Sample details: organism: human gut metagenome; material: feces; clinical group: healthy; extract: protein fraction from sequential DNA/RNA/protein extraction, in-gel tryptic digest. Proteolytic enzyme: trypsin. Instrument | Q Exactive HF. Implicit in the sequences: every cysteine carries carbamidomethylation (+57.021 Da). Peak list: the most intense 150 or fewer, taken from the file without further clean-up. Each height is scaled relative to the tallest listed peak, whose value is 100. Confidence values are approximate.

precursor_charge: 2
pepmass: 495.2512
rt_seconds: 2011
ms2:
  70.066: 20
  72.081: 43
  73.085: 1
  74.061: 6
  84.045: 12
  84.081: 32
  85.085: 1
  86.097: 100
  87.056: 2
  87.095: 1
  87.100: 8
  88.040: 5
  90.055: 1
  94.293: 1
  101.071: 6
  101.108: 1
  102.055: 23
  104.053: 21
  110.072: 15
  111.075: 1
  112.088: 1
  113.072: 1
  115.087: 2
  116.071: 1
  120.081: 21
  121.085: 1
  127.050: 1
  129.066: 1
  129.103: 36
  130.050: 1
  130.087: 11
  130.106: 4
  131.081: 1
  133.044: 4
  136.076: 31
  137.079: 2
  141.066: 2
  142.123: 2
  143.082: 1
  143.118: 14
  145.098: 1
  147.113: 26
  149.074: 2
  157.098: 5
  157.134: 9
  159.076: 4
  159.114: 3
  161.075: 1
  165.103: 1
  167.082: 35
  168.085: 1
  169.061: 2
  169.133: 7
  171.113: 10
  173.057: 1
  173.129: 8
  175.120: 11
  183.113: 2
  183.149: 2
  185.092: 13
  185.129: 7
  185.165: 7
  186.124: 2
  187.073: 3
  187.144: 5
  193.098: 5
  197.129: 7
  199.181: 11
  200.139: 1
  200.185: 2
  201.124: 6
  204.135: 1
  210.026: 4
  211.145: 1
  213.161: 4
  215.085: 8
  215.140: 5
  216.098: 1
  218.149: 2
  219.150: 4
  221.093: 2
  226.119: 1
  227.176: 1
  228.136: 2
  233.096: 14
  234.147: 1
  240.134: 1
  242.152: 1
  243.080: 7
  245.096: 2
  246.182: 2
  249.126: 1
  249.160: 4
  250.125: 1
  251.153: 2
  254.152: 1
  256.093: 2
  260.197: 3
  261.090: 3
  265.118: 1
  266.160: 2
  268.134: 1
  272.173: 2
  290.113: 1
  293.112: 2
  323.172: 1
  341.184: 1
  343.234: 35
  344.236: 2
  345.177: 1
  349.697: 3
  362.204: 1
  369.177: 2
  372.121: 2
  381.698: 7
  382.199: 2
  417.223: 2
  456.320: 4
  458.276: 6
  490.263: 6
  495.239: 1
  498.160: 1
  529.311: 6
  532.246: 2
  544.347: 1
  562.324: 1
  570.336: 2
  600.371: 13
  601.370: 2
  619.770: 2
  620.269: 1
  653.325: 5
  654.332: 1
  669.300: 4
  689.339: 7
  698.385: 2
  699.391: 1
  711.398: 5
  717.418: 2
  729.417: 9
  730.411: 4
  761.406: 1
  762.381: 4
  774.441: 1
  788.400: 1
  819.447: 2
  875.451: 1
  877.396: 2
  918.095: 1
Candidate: EMEGSLPVK
Reliability: 99%
Other candidates: n/a
Modifications: none; Elemental formula: C42H72N10O15S; Mass error: -2.1 ppm; Intensity explained: 54%; Backbone bonds with an ion: 6 of 8; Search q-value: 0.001; Observed mass: 988.488 Da
Assigned peaks: imm L/I at 86.097, imm V at 72.081, y1-18 at 129.103, y3 at 343.234, imm K-17 at 84.081, y1 at 147.113, a1 at 102.055, imm M at 104.053, imm P at 70.066, a2 at 233.096, y6 at 600.371, imm E-18 at 84.045, y1-17 at 130.087, y7 at 729.417, SL-28 internal at 173.129, imm L/I isotope at 87.100, PV-28 internal at 169.133, PV internal at 197.129, b2-18 at 243.080, SL internal at 201.124, y7-18 at 711.398, EG-28 internal at 159.076, y1-18 isotope at 130.106, y4 at 456.320, b2 at 261.090, EG internal at 187.073, SL-18 internal at 183.113, y2 at 246.182, EG-18 internal at 169.061, b3-18 at 372.121, y6 isotope at 601.370, LP-28 internal at 183.149, y3 isotope at 344.236, LP internal at 211.145, imm K-17 isotope at 85.085, imm K at 101.108, imm V isotope at 73.085